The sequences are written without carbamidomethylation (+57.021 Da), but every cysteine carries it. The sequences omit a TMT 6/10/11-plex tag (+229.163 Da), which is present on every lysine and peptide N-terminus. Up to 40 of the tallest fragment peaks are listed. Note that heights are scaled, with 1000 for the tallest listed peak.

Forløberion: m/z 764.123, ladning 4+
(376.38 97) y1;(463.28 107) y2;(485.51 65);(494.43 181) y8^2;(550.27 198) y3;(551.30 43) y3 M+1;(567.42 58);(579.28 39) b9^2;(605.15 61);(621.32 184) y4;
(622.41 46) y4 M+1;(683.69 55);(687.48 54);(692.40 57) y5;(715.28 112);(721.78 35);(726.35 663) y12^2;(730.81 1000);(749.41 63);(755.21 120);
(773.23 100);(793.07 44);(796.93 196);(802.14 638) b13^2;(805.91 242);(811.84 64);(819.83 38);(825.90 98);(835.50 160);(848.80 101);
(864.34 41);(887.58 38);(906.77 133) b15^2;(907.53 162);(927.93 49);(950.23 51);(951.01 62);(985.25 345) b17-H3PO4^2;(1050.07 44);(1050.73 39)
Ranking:
1) RDGEAQEAASETQPLSS[+79.9663]PPTAASSK (high)
2) RDGEAQEAASETQPLS[+79.9663]SPPTAASSK (very low)
Calculated monoisotopic mass: 3052.4756 Da; Intensity explained: 46%; Backbone bonds with an ion: 9 of 24; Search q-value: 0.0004; Source protein: Calcineurin-binding protein cabin-1 (CABIN1, Q9Y6J0); Location: 2078-2102; Species: Homo sapiens; Order taken from the database: R1-A9, S10-Q13, P14-L15, S16-S17, P18-T20

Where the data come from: Biological source: Homo sapiens. The sample: strain: HEK293T; material: cells; extract: phosphopeptide enrichment (Fe-NTA); fraction: 3. The protease used was trypsin. Mass spectrometer: Orbitrap Fusion Lumos. Fragmentation method: CID. Expect fragment mass errors of up to 0.5 m/z.